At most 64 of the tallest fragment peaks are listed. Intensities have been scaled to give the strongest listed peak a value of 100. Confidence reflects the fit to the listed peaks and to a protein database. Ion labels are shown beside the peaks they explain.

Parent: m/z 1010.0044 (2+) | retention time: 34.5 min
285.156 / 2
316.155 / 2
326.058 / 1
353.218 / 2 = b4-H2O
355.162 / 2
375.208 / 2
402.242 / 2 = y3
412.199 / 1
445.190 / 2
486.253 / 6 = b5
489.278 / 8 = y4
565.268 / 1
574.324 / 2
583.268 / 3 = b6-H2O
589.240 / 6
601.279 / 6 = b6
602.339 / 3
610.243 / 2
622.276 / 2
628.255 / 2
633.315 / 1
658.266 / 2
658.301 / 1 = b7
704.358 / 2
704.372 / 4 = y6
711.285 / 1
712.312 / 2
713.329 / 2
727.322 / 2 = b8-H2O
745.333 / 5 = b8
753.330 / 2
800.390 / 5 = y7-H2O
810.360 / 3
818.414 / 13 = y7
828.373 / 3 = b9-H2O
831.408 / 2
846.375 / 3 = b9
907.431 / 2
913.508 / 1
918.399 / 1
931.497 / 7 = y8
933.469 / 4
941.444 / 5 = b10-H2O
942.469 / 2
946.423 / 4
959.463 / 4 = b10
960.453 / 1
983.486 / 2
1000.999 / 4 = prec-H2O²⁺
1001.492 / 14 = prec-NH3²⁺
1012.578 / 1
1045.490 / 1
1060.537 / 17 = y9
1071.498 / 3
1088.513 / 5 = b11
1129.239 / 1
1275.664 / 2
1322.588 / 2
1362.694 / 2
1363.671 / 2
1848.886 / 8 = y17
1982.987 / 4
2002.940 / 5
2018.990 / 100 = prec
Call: AVSLDDGSTIELNTNSQVR
Estimated probability: 99%
Bond coverage: 12 of 18; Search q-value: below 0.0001; Protein: FecR family protein (CCNA_02791, A0A0H3CBH1); Species: Caulobacter vibrioides; Neutral mass: 2017.994 Da

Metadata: Sample: Caulobacter vibrioides NA1000. Experimental condition: strain: NA1000; material: whole cells. Digestion protease: trypsin. The spectra were recorded on timsTOF Pro.